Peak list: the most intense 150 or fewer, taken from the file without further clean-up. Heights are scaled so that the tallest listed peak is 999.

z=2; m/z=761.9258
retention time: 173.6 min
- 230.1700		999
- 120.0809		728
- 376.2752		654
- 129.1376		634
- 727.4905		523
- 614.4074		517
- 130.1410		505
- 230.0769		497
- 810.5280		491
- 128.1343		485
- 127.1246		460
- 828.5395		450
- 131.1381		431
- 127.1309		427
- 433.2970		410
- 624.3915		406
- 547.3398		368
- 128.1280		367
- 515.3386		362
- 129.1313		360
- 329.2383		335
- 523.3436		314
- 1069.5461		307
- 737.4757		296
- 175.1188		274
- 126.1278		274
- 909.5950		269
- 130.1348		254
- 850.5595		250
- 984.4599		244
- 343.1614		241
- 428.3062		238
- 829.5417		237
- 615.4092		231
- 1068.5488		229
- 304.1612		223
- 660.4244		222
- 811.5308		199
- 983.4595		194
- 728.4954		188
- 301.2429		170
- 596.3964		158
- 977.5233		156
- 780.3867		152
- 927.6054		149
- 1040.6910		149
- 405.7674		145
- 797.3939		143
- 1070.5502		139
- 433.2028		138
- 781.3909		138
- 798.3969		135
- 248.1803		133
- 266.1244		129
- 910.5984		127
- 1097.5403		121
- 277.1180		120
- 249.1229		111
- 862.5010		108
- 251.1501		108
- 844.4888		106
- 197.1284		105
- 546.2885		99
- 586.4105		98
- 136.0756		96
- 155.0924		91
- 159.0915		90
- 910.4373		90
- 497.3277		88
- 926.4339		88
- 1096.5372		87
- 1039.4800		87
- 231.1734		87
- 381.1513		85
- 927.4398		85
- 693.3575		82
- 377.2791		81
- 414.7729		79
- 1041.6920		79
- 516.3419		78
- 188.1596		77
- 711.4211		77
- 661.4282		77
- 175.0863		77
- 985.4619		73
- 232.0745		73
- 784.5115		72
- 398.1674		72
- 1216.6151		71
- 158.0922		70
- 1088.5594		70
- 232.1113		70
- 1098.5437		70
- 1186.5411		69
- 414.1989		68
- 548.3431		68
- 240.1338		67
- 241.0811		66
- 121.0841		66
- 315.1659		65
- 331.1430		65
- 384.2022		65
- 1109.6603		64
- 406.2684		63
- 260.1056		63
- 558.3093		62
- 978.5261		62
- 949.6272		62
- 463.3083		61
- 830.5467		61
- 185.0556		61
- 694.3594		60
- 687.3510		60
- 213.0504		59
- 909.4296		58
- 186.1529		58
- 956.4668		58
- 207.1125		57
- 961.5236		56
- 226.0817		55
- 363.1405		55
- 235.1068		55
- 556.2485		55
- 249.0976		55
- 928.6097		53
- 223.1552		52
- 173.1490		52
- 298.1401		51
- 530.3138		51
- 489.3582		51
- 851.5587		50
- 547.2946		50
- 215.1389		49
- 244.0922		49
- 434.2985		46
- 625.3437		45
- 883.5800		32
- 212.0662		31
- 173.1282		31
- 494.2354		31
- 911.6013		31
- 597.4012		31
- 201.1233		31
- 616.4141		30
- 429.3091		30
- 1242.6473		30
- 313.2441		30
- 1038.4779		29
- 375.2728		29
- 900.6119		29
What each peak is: immonium F (120.0809) | immonium F M+1 (121.0841) | tag reporter (126.1278) | tag reporter (127.1246) | tag reporter (127.1309) | tag reporter (128.1280) | tag reporter (128.1343) | tag reporter (129.1313) | tag reporter (129.1376) | tag reporter (130.1348) | tag reporter (130.1410) | tag reporter (131.1381) | b2-H2O (212.0662) | b2-NH3 (213.0504) | b2 (230.0769) | cleaved tag (230.1700) | cleaved tag M+1 (231.1734) | a3 (315.1659) | AC[Carbamidomethyl]V internal (331.1430) | b3 (343.1614) | y1 (376.2752) | y1 M+1 (377.2791) | b4 (414.1989) | y2 (523.3436) | y3 (624.3915) | y4 (737.4757) | y5 (850.5595) | y5 M+1 (851.5587) | y6 (949.6272) | y7 (1109.6603)
Candidate sequences: {"DNIAC[Carbamidomethyl]VILTFK[TMT6plex]": "99%"}
Modifications: carbamidomethylation on C5 and a TMT 6/10/11-plex tag on K11
Chemical formula: C66[13C]4H116N15[15N]O19S
Calculated mass: 1521.8428 Da
Matched intensity: 40%
Species: Homo sapiens
Order not shown by the fragments: D1-N2

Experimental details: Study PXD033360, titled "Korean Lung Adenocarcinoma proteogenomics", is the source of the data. The sample was sourced from Homo sapiens. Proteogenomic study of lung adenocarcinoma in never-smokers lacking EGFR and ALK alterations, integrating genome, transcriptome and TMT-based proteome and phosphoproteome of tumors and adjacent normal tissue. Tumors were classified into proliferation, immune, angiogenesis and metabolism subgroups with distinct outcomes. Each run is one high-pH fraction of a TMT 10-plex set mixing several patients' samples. Conditions of this sample: material: lung tissue; clinical group: never-smoker lung adenocarcinoma without EGFR or ALK alteration; extract: tryptic peptides, high-pH reversed-phase fraction, global proteome; fraction: 7. Digest: trypsin. Tandem mass spectra were obtained on Q Exactive by means of HCD fragmentation.